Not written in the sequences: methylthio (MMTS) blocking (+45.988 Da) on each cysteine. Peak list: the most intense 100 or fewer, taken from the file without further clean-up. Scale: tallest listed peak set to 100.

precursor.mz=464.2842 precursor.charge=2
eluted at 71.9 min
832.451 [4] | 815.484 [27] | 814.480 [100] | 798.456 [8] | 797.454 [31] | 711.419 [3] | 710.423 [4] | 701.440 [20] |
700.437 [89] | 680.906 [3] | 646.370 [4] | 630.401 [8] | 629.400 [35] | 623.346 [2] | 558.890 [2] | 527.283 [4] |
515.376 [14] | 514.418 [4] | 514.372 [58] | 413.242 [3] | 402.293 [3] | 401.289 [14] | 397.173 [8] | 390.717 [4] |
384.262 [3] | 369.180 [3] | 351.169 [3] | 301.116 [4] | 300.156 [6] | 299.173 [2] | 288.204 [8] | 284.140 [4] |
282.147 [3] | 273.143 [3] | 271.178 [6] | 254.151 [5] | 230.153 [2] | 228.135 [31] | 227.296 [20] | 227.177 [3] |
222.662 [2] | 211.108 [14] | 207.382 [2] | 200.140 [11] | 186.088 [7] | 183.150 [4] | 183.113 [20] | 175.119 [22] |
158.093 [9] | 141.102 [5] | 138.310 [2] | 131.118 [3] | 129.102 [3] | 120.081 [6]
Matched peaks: 814.480 -> y7 | 700.437 -> y6 | 514.372 -> y4 | 629.400 -> y5 | 797.454 -> y7-NH3 | 228.135 -> b2 | 815.484 -> y7 13C | 175.119 -> y1 | 701.440 -> y6 13C | 401.289 -> y3 | 211.108 -> b2-NH3 | 515.376 -> y4 13C | 200.140 -> a2 | 158.093 -> y1-NH3 | 798.456 -> y7-NH3 13C | 397.173 -> b4-NH3 | 288.204 -> y2 | 630.401 -> y5 13C | 186.088 -> int(NA) | 271.178 -> a3 | 300.156 -> int(ADL) | 301.116 -> int(NAD) | 527.283 -> b5 | 402.293 -> y3 13C | 282.147 -> b3-NH3 | 384.262 -> y3-NH3 | 227.177 -> int(LL) | 413.242 -> int(ADLL) | 299.173 -> b3 | 623.346 -> b6-NH3
Possible peptides:
1. INADLLLR (99%)
Molecular formula: C41H74N12O12
Monoisotopic mass: 926.5549 Da
Mass error: -1.2 ppm
Intensity explained: 83%
Backbone bonds with an ion: 7 of 7
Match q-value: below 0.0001
Observed mass: 926.554 Da

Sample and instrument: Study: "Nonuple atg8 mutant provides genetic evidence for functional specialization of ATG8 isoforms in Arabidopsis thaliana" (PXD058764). This sample is of Arabidopsis thaliana origin. Sample details: strain: Col-0; material: seedlings, 7-day-old; extract: streptavidin pull-down of biotinylated proteins, on-bead trypsin digest. The enzyme used for digestion was trypsin. Spectra were acquired by HCD fragmentation; the instrument was Orbitrap Exploris 480.